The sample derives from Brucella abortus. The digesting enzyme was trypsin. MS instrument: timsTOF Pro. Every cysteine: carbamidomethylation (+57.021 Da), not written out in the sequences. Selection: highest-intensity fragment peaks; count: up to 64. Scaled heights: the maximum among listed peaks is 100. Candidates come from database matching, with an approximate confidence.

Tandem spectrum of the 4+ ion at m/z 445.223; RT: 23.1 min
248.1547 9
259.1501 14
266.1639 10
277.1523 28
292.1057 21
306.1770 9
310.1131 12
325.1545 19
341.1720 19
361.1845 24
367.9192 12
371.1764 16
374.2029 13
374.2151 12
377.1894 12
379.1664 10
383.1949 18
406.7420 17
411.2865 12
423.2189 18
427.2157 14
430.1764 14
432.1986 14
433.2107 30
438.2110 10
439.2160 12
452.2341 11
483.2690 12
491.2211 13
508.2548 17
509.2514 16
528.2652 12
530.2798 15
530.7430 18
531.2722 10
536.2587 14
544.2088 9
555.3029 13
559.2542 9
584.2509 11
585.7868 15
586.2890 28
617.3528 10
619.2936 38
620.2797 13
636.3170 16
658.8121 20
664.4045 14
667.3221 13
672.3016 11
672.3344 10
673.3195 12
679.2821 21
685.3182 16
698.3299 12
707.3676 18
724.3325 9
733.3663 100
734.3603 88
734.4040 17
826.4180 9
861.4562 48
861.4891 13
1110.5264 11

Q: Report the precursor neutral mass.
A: (m/z − 1.00728) × 4 = 1776.863 Da.

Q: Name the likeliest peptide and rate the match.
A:
1) PIYAYN[Deamidated]GHKPQFADR - 98%

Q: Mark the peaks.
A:
- y3, 361.1845
- y4, 508.2548
- y5, 636.3170
- y6, 733.3663
- y7, 861.4562
- y9 2+, 528.2652
- y10 2+, 585.7868
- y11 2+, 667.3221
- b3, 374.2029
- y4-NH3, 491.2211
- y5-NH3, 619.2936
- y11-NH3 2+, 658.8121
- internal-N[Deamidated]GH, 310.1131
- internal-N[Deamidated]GHK, 438.2110
- internal-PQFAD, 559.2542

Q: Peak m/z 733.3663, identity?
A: The ion at m/z 733.3663 is y6, corresponding to the last 6 residues (PQFADR), charge 1+.